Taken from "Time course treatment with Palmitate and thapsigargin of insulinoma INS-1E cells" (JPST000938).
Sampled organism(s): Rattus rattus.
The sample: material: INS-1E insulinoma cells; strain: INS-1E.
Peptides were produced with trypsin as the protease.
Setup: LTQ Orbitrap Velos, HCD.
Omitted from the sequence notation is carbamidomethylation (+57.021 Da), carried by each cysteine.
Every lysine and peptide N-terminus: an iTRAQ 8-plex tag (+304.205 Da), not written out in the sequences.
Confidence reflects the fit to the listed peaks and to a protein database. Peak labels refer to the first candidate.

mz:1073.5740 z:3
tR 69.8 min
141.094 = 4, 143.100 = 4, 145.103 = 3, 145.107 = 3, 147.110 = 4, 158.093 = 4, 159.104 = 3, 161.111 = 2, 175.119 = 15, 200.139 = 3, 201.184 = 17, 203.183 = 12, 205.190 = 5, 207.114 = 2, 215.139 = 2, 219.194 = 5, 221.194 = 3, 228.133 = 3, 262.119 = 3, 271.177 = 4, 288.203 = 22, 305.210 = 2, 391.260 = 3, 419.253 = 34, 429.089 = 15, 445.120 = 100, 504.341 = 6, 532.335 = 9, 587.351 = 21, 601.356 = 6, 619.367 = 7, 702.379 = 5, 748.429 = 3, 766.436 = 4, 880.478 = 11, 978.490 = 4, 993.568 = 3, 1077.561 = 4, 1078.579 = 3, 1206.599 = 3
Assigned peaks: 158.09 (y1-NH3), 175.12 (y1), 200.14 (int(NI-CO)), 215.14 (int(IT)), 228.13 (int(NI)), 262.12 (int(FN)), 271.18 (y2-NH3), 288.20 (y2), 305.21 (cleaved tag), 391.26 (a1), 419.25 (b1), 504.34 (a2), 532.34 (b2), 587.35 (y5), 601.36 (b3-H2O), 619.37 (b3), 702.38 (y6), 748.43 (b4-H2O), 766.44 (b4), 880.48 (b5), 978.49 (y8), 993.57 (b6), 1077.56 (y9), 1078.58 (y9 M+1), 1206.60 (y10)
Candidate: NLSFNITEDELKEVFEDAVEIR
Assignment confidence: confident, 99%
Close rivals: none found
Mods: only the fixed ones; Calculated mass: 3217.6968 Da; Cleavages seen: 13 of 21; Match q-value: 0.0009; Order not fixed by the main ion series: T7-K12, F15-E16, A18-E20